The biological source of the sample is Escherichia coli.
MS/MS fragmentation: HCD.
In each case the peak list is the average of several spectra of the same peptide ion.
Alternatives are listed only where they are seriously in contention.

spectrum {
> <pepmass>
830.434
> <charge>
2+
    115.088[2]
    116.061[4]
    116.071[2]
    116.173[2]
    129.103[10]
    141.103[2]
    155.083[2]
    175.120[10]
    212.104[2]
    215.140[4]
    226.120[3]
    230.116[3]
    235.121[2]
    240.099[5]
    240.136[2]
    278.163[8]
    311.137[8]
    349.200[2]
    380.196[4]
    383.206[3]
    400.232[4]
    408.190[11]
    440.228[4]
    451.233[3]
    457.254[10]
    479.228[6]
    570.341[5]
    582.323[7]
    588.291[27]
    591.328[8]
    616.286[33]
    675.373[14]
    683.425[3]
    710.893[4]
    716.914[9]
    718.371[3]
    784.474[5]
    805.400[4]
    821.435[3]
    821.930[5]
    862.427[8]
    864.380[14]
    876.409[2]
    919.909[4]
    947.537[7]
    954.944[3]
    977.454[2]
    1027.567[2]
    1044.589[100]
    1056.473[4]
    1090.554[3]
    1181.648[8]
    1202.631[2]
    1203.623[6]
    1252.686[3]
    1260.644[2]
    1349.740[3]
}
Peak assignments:
- 155.083: internal GP
- 175.120: y1
- 212.104: a2
- 215.140: internal TL
- 226.120: internal PQ
- 235.121: internal HP
- 240.099: b2
- 240.136: internal APA
- 311.137: b3
- 380.196: a4
- 383.206: y3-17
- 400.232: y3
- 408.190: b4
- 440.228: y4-17
- 451.233: a5
- 457.254: y4
- 479.228: b5
- 570.341: y5
- 582.323: y10-18^2
- 588.291: a6
- 591.328: y10^2
- 616.286: b6
- 675.373: y12^2
- 683.425: y6
- 710.893: y13^2
- 784.474: y7
- 821.435: precursor-18^2
- 821.930: precursor-17^2
- 876.409: b8
- 947.537: y8
- 977.454: b9
- 1027.567: y9-17
- 1044.589: y9
- 1181.648: y10
- 1203.623: b11
- 1252.686: y11
- 1260.644: b12
- 1349.740: y12
ID: Q(pyro)QAPAHPYTLLGPQR (0.99)
Modified residues: cyclisation to pyroglutamate on Q1
Molecular formula: C75H114N22O21
Matched intensity: 79%
Order not shown by the fragments: Q1-Q2, P13-Q14